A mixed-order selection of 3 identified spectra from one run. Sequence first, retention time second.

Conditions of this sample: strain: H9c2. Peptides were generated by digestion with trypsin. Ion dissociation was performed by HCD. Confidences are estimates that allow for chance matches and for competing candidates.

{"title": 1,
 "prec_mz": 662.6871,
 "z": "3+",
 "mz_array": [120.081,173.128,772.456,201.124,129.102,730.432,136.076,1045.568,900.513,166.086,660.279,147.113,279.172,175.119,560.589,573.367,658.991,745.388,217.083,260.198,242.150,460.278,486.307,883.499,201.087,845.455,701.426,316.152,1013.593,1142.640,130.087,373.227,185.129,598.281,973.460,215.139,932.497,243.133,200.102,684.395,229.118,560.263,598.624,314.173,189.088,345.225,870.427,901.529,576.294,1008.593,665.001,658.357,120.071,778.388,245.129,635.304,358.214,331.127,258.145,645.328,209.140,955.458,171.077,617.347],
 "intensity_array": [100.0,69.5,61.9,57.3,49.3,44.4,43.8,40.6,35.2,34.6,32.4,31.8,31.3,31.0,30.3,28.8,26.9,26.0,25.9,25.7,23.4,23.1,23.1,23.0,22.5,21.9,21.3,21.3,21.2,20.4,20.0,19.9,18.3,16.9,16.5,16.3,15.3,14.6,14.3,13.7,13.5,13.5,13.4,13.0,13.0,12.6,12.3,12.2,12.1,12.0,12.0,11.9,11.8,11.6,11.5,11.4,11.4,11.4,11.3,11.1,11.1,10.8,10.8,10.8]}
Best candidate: TDLSDQIAELQAQIAELK, probability 0.99
Peak identities:
  129.102 y1-H2O
  130.087 y1-NH3
  147.113 y1
  189.088 a2
  217.083 b2
  260.198 y2
  314.173 internal-IAE
  316.152 internal-DLS
  331.127 internal-SDQ
  460.278 y4
  573.367 y5
  660.279 b6
  684.395 y6-NH3
  701.426 y6
  772.456 y7
  883.499 y8-NH3
  900.513 y8
  973.460 b9
  1013.593 y9
  1142.640 y10
Eluted at 22.5 min

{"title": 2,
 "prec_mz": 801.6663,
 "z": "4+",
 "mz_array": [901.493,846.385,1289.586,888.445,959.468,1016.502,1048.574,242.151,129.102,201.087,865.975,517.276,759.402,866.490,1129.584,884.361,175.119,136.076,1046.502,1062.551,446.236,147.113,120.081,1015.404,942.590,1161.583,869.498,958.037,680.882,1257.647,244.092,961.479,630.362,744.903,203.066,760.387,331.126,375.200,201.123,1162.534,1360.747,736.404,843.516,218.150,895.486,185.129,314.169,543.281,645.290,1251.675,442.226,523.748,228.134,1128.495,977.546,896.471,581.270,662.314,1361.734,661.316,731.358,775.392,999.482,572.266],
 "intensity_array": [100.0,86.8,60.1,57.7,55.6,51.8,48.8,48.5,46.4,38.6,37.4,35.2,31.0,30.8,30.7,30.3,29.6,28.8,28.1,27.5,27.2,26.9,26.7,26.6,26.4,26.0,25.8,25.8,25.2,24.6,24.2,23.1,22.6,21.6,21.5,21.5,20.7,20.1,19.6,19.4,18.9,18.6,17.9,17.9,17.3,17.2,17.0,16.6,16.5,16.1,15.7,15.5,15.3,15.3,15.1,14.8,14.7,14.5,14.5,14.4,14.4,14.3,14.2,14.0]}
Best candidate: KLEGDSTDLSDQIAELQAQIAELKM[Oxidation]Q[Deamidated]LAK, probability 0.90
Peak identities:
  129.102 y1-H2O
  147.113 y1
  201.123 y2-NH3
  218.150 y2
  314.169 internal-IAE
  331.126 internal-SDQ
  523.748 b10 2+
  543.281 b5
  572.266 b11-H2O 2+
  581.270 b11 2+
  645.290 b12 2+
  680.882 y12 2+
  731.358 b7
  736.404 y13-NH3 2+
  744.903 y13 2+
  846.385 b8
  865.975 y15 2+
  869.498 y16-CH4SO 2+
  901.493 y16 2+
  958.037 y17 2+
  959.468 b9
  977.546 y8
  1046.502 b10
  1048.574 y9
  1289.586 b12
  1360.747 y12
Eluted at 21.4 min

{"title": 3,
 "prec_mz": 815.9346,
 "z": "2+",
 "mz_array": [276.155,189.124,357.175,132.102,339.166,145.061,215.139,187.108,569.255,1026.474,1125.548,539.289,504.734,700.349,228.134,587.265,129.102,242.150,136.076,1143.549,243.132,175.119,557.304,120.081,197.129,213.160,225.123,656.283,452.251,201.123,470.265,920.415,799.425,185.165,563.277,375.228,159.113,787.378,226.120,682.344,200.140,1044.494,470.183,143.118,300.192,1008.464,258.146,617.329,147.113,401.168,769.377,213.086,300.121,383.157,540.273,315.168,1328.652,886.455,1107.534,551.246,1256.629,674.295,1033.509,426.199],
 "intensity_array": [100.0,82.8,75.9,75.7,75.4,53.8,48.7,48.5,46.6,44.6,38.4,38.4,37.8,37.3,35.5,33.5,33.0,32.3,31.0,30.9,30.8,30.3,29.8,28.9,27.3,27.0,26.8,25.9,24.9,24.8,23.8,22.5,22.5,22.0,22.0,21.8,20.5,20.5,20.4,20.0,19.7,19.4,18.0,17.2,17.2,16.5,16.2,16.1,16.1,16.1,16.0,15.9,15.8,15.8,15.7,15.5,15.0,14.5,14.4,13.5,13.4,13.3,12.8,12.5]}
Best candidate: EINLSPDSTSVIVSGL, probability 0.99
Peak identities:
  132.102 y1
  145.061 internal-SG
  159.113 internal-SV-CO
  185.165 internal-VI-CO
  187.108 internal-SV
  189.124 y2
  200.140 internal-IN-CO
  201.123 internal-LS
  213.086 internal-PD
  213.160 internal-VI
  215.139 a2
  225.123 b2-H2O
  228.134 internal-IN
  243.132 b2
  258.146 y3-H2O
  276.155 y3
  300.121 internal-SPD
  300.192 internal-SVI
  315.168 internal-NLS
  339.166 b3-H2O
  357.175 b3
  375.228 y4
  401.168 internal-PDST
  452.251 b4-H2O
  470.265 b4
  539.289 b5-H2O
  540.273 b5-NH3
  557.304 b5
  587.265 internal-PDSTSV
  769.377 b7
  1026.474 b10-H2O
  1044.494 b10
  1125.548 b11-H2O
  1143.549 b11
  1256.629 b12
Eluted at 21.0 min